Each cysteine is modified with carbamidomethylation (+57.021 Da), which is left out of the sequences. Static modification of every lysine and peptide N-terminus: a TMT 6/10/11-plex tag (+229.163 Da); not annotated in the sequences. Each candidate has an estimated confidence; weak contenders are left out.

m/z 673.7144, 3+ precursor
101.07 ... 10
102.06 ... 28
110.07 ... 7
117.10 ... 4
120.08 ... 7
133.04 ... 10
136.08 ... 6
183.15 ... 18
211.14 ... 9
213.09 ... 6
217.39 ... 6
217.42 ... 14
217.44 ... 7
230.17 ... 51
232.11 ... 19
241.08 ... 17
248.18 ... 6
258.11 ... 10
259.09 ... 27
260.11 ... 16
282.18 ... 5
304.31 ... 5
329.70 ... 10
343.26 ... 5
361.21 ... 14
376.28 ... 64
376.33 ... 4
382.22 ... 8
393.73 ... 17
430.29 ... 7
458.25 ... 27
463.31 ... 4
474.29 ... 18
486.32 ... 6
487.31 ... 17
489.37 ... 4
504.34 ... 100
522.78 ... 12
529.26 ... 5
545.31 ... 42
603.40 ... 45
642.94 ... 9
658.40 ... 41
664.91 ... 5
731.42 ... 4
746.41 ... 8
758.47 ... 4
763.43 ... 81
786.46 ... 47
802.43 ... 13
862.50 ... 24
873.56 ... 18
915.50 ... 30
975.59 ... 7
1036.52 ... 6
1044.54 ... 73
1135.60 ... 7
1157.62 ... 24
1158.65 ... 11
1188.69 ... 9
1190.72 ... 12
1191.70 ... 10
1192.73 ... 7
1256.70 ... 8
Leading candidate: TVDLQEELVCVQK
Estimated probability: 99%
PTMs: only the fixed ones
Elemental formula: C82[13C]8H153N19[15N]2O28S
Backbone bonds with an ion: 11 of 12
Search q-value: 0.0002
Protein: Golgin B1 (Golgb1, G3V6A8)
Measured neutral mass: 2018.121 Da
Order taken from the database: T1-V2
Fragment matches:
101.07 ... 10 imm Q
102.06 ... 28 imm E
110.07 ... 7 none
117.10 ... 4 none
120.08 ... 7 none
133.04 ... 10 imm C(cam)
136.08 ... 6 none
183.15 ... 18 none
211.14 ... 9 none
213.09 ... 6 none
217.39 ... 6 none
217.42 ... 14 none
217.44 ... 7 none
230.17 ... 51 tag ion
232.11 ... 19 VC-CO internal
241.08 ... 17 EE-H2O internal
248.18 ... 6 none
258.11 ... 10 QE internal
259.09 ... 27 EE internal
260.11 ... 16 VC internal
282.18 ... 5 none
304.31 ... 5 none
329.70 ... 10 none
343.26 ... 5 none
361.21 ... 14 none
376.28 ... 64 y1
376.33 ... 4 none
382.22 ... 8 y4++
393.73 ... 17 none
430.29 ... 7 b2
458.25 ... 27 none
463.31 ... 4 none
474.29 ... 18 none
486.32 ... 6 y2-H2O
487.31 ... 17 y2-NH3
489.37 ... 4 none
504.34 ... 100 y2
522.78 ... 12 none
529.26 ... 5 none
545.31 ... 42 b3
603.40 ... 45 y3
642.94 ... 9 none
658.40 ... 41 b4
664.91 ... 5 none
731.42 ... 4 none
746.41 ... 8 y4-NH3
758.47 ... 4 a5
763.43 ... 81 y4
786.46 ... 47 b5
802.43 ... 13 none
862.50 ... 24 y5
873.56 ... 18 none
915.50 ... 30 b6
975.59 ... 7 y6
1036.52 ... 6 none
1044.54 ... 73 b7
1135.60 ... 7 none
1157.62 ... 24 b8
1158.65 ... 11 none
1188.69 ... 9 none
1190.72 ... 12 none
1191.70 ... 10 none
1192.73 ... 7 none
1256.70 ... 8 b9

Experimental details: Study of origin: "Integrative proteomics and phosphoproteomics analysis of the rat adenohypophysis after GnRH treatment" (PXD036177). Species of origin: Rattus norvegicus. Sample conditions: material: adenohypophysis; multiplexed conditions: negative control and GnRH (gonadorelin) treated. Proteolytic enzyme: trypsin. These are HCD spectra acquired on Q Exactive HF.